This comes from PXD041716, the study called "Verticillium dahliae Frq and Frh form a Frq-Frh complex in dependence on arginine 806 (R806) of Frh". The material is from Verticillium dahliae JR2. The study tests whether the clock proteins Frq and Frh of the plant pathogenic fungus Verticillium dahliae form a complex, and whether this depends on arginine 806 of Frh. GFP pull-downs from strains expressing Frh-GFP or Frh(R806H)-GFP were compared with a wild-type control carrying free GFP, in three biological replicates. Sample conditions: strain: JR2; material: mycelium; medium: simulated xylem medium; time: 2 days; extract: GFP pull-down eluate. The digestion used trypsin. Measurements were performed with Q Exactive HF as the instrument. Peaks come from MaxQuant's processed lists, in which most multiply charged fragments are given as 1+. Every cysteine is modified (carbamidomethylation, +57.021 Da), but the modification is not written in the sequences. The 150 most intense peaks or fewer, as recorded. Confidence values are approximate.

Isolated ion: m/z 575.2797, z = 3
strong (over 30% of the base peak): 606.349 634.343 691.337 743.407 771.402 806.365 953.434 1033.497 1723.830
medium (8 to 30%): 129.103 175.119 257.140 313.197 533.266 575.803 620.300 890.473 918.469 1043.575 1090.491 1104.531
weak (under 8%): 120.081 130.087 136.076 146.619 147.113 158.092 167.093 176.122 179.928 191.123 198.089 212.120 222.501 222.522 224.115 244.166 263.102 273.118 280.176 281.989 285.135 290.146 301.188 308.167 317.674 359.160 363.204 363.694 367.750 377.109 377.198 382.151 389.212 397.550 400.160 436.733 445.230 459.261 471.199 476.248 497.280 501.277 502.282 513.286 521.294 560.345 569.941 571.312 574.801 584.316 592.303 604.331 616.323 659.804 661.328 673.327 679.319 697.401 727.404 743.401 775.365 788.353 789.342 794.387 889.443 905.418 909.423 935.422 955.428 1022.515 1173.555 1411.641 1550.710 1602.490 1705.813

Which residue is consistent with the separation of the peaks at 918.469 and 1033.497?
Observed 115.028, residue mass 115.027, matched to aspartate (D).

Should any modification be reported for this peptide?
No, nothing to report.

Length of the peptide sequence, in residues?
The peptide is 16 residues long.

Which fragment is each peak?
b(6) 634.34; parent 1723.83; y(8) 806.37; y(9) 953.43; a(7) 743.41; b(7) 771.40; y(7) 691.34; b(9) 1033.50; a(6) 606.35; y(1) 175.12; y(10) 1090.49; y(6) 620.30; a(2) 129.10; a(8) 890.47; b(8) 918.47; y(5) 533.27; b(3) 313.20; b(10) 1104.53; int(HF-CO) 257.14; imm. F 120.08; y(14)-NH3 1550.71; int(HF) 285.14; b(5) 497.28; b(6)++ 317.67; int(HFD) 400.16; y(13) 1411.64; y(1)-NH3 158.09; y(9)-H2O 935.42; b(11)-H2O 1173.56; y(4) 476.25; y(2)-NH3 273.12; y(8)-NH3 789.34; b(13)-NH3++ 659.80; y(8)-H2O 788.35; b(15)++ 775.37; int(FD) 263.10; b(7)-H2O++ 377.20; y(7)-H2O 673.33; y(1) iso1 176.12; int(HFDA) 471.20; y(3) 389.21; y(2) 290.15

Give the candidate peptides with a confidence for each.
GVRPSHHFDASGSVDR (confidence 0.99)

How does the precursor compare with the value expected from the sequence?
The calculated value is m/z 575.2802, and the resulting error is -0.8 ppm.

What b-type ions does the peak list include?
b3, b5, b6, b7, b8, b9, b10 and b15.

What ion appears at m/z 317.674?
The annotation at m/z 317.674 is b(6)++, which stands for the first 6 residues (GVRPSH), charge 2+.

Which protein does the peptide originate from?
40S ribosomal protein S19 (BJF96_g7062, A0A2J8BY13), residues 87 to 102.